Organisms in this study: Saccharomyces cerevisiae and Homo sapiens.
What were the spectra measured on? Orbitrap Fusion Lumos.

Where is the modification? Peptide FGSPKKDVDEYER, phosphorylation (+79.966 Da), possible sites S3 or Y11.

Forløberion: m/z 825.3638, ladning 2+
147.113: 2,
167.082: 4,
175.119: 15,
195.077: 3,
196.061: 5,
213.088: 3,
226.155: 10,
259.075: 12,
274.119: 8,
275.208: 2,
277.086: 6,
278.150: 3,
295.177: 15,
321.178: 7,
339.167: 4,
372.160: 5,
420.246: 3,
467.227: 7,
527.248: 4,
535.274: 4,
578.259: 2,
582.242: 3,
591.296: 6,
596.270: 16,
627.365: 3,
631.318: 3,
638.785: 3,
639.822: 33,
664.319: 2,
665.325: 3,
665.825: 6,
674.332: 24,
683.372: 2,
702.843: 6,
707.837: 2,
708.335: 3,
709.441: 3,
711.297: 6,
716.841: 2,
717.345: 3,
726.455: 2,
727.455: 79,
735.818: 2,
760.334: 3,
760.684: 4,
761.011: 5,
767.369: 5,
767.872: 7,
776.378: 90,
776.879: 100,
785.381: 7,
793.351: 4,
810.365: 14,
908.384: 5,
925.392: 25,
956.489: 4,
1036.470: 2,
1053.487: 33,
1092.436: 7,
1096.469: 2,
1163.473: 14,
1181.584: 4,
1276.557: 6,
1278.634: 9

Checked against y10++ at 639.822, y7 at 925.392 and y8 at 1053.487: S3 fits, no fit for Y11. The site is S3, and the peptide is written FGS[+79.9663]PKKDVDEYER.

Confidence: 99%
Peak identities:
175.119 y1
226.155 int(PK)
274.119 b3-H3PO4
467.227 y3
527.248 y8++
578.259 y4-H2O
591.296 y9++
596.270 y4
627.365 b6-H3PO4
639.822 y10++
674.332 y11-H3PO4++
683.372 int(PKKDVD)
702.843 y12-H3PO4++
711.297 y5
776.378 prec-H3PO4++
776.879 prec-H3PO4++ isotope
810.365 y6
925.392 y7
956.489 b9-H3PO4
1053.487 y8
1181.584 y9
1278.634 y10